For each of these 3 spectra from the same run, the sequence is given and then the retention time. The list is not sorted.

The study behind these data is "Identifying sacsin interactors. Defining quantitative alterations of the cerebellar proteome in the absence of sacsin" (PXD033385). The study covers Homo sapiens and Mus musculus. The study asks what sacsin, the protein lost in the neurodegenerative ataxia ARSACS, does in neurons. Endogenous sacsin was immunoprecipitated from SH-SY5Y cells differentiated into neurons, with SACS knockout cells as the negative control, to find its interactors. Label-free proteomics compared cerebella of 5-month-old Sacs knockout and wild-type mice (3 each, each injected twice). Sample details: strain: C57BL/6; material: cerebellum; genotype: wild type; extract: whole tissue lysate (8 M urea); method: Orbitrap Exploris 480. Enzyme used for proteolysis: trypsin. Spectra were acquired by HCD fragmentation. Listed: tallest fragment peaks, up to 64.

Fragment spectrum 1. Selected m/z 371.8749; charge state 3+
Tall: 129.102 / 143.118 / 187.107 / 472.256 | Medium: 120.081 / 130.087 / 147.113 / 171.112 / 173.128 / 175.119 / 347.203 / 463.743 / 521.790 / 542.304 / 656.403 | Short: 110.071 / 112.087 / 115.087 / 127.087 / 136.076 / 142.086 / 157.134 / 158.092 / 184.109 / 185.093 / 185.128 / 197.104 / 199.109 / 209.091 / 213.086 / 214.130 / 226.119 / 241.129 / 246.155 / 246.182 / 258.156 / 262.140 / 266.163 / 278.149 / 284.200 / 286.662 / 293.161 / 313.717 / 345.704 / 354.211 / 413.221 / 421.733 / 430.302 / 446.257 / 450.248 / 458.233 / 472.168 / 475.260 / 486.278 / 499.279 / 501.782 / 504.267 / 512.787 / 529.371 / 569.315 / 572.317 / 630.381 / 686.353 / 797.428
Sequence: AVTRNPQTAR
Certainty: 99%
Close rivals: none
Fragment annotation: 175.12 -> y1, 246.16 -> y2, 347.20 -> y3, 475.26 -> y4, 572.32 -> y5, 286.66 -> y5 2+, 686.35 -> y6, 421.73 -> y7 2+, 472.26 -> y8 2+, 521.79 -> y9 2+, 171.11 -> b2, 542.30 -> b5, 158.09 -> y1-NH3, 458.23 -> y4-NH3, 278.15 -> y5-NH3 2+, 413.22 -> y7-NH3 2+, 463.74 -> y8-NH3 2+, 512.79 -> y9-H2O 2+, 143.12 -> a2, 226.12 -> internal-PQ, 258.16 -> internal-TR, 112.09 -> immonium R-NH3
RT: 25.0 min

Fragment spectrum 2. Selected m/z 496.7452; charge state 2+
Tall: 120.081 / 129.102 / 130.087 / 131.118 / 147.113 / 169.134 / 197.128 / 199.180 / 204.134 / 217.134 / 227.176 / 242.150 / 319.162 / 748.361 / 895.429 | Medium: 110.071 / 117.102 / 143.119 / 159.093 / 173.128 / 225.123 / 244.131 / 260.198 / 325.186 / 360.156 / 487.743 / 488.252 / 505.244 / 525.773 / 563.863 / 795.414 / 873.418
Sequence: PFDKWDGK
Certainty: 99%
Close rivals: none
Fragment annotation: 147.11 -> y1, 204.13 -> y2, 319.16 -> y3, 505.24 -> y4, 748.36 -> y6, 895.43 -> y7, 360.16 -> b3, 488.25 -> b4, 129.10 -> y1-H2O, 130.09 -> y1-NH3, 217.13 -> a2, 487.74 -> precursor-H2O 2+, 244.13 -> internal-DK, 120.08 -> immonium F, 159.09 -> immonium W
RT: 64.6 min

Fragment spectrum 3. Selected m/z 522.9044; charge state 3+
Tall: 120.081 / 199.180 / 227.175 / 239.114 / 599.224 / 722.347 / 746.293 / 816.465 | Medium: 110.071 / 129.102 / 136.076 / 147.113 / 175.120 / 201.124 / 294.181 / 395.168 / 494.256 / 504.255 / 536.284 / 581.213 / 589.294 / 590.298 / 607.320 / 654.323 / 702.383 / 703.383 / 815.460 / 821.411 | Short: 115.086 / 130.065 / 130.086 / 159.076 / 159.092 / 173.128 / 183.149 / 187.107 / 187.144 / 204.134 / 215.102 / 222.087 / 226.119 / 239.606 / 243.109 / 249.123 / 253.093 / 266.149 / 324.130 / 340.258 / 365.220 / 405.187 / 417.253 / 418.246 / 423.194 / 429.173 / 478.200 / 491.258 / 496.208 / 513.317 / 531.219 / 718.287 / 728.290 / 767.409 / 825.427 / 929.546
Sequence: HDAATCFVDAGNAFK
Certainty: 99%
Close rivals: none
Fragment annotation: 147.11 -> y1, 294.18 -> y2, 365.22 -> y3, 536.28 -> y5, 607.32 -> y6, 722.35 -> y7, 821.41 -> y8, 253.09 -> b2, 324.13 -> b3, 395.17 -> b4, 599.22 -> b6, 746.29 -> b7, 129.10 -> y1-H2O, 130.09 -> y1-NH3, 590.30 -> y6-NH3, 478.20 -> b5-H2O, 239.61 -> b5-H2O 2+, 581.21 -> b6-H2O, 187.11 -> internal-VD-CO, 215.10 -> internal-VD, 243.11 -> internal-AGN, 110.07 -> immonium H, 120.08 -> immonium F
RT: 46.5 min